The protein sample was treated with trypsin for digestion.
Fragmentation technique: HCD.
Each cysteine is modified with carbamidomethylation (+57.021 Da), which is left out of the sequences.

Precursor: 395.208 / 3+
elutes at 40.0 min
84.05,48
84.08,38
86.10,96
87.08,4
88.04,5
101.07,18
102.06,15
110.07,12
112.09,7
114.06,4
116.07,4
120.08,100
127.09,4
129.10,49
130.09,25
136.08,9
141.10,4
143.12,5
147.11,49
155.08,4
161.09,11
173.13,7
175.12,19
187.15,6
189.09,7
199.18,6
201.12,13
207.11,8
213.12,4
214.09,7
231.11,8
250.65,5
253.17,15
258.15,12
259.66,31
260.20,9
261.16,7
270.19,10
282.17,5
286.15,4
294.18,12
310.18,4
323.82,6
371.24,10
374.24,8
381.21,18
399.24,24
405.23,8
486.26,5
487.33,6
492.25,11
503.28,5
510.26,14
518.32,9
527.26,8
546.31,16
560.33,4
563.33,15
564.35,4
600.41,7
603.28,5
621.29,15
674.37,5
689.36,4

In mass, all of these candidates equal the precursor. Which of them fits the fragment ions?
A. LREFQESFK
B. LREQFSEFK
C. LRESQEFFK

The peptide is LREFQESFK (A).

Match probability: 0.99
Peak labels: 84.05 -> E-H2O immonium; 84.08 -> K-NH3 immonium; 86.10 -> L/I immonium; 101.07 -> Q immonium; 102.06 -> E immonium; 112.09 -> R-NH3 immonium; 120.08 -> F immonium; 127.09 -> b2-NH3^2; 129.10 -> y1-H2O; 130.09 -> y1-NH3; 147.11 -> y1; 253.17 -> b2-NH3; 270.19 -> b2; 286.15 -> internal-RE; 294.18 -> y2; 371.24 -> a3; 381.21 -> y3; 399.24 -> b3; 492.25 -> y4-H2O; 510.26 -> y4; 527.26 -> y8-NH3^2; 546.31 -> b4; 621.29 -> y5-NH3; 674.37 -> b5